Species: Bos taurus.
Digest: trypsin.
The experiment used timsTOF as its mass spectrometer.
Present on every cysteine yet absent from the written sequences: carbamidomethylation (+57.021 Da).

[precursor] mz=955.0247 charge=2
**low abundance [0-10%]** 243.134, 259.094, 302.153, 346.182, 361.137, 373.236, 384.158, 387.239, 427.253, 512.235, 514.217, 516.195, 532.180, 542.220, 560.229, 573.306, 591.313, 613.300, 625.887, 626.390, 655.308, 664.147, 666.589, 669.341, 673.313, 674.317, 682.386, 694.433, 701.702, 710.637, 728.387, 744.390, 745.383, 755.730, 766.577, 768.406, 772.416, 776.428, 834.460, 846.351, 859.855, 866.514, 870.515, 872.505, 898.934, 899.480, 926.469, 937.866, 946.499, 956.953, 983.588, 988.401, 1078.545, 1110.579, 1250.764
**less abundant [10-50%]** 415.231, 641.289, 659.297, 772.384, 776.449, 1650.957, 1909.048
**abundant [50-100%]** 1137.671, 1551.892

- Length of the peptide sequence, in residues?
  The peptide has 18 residues.

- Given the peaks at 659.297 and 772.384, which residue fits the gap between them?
  The spacing of 113.087 matches leucine or isoleucine (L/I), whose residue mass is 113.084.

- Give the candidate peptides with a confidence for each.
  EEVPGFIPGLAILQVGNR
Match probability: 99%

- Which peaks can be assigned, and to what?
  b2: 259.094
y3: 346.182
PGFI internal: 415.231
b5: 512.235
y5: 573.306
y12^2: 625.887
y12^2+i: 626.390
b6-H2O: 641.289
b6: 659.297
a7: 744.390
b7: 772.384
y15^2: 776.449
y8: 870.515
b9: 926.469
prec-NH3^2: 946.499
y9: 983.588
b11: 1110.579
y11: 1137.671
y12: 1250.764
y15: 1551.892
y16: 1650.957
prec: 1909.048